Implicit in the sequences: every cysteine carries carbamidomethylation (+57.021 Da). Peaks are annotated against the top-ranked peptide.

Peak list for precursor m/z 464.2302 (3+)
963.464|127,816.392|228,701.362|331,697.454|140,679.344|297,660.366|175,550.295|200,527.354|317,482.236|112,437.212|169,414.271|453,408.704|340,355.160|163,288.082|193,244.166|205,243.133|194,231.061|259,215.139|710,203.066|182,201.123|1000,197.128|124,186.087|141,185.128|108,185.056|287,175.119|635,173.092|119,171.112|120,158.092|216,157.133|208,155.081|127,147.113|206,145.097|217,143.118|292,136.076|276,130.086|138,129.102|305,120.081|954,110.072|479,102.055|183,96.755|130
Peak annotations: y1 +R = 175.119, y3 +FD = 437.212, y4 +I = 550.295, y5 +E = 679.344, y6 +H = 816.392, y6++ = 408.704, y7 +F = 963.464, y7++ = 482.236, b2 +LE = 243.133, y1-NH3 = 158.092, a2 = 215.139, NA internal = 186.087, imm(E) = 102.055, imm(H) = 110.072, imm(F) = 120.081
Rank 1: LENAFHEIFDR (99%)
Modifications: none | Chemical formula: C63H91N17O19 | Theoretical neutral mass: 1389.6677 Da | Precursor error: +0.8 ppm | Share of listed intensity explained: 45% | Bond coverage: 7 of 10 | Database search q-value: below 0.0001 | From protein: Calpain-3 (TRIADDRAFT_63582, B3RJS5) | Precursor neutral mass: 1389.669 Da | Residues whose order the peaks leave open: L1-E2, N3-A4, F9-D10

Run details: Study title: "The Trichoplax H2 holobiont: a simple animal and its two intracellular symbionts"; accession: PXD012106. Sampled organism(s): Trichoplax sp. H2. Sample conditions: material: whole animals. Peptides were produced with trypsin as the protease. The fragmentation method was HCD, and the measurements were made on Q Exactive.